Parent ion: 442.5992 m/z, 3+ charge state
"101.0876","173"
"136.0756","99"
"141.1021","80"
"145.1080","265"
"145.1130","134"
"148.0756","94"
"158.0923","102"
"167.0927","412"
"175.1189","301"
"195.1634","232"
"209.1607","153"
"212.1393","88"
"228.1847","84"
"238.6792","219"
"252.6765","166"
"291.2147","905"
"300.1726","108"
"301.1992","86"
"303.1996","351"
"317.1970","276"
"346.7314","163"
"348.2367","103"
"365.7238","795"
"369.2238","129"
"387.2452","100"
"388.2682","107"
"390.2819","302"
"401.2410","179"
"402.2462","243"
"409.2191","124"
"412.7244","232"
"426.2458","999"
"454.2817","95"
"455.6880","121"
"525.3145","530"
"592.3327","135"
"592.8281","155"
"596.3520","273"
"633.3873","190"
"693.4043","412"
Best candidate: (itraq4)-K(itraq4)SEPAVGPPR (secure)
Modifications: an iTRAQ 4-plex tag on the N-terminus and an iTRAQ 4-plex tag on K1; Elemental formula: C53[13C]6H100N16[15N]2O16; Calculated monoisotopic mass: 1324.7707 Da; Matched intensity: 50%; Bonds covered: 8 of 9; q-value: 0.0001; Protein's organism: Homo sapiens; Neutral mass: 1324.776 Da
What each peak is:
y4: 426.2458
b4++: 365.7238
y5: 525.3145
y7: 693.4043
y1: 175.1189
b3++: 317.1970
y6: 596.3520
whole tag: 145.1080
b3: 633.3873
b5++: 401.2410
b2++: 252.6765
b1++: 209.1607
y3: 369.2238
y4-NH3: 409.2191
y1-NH3: 158.0923

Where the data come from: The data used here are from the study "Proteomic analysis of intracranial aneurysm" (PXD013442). Sample: Homo sapiens. Conditions of this sample: material: brain vessel tissue; groups in itraq mix: control and three intracranial aneurysm subgroups (pooled). enzyme=trypsin. Acquired on LTQ Orbitrap with HCD.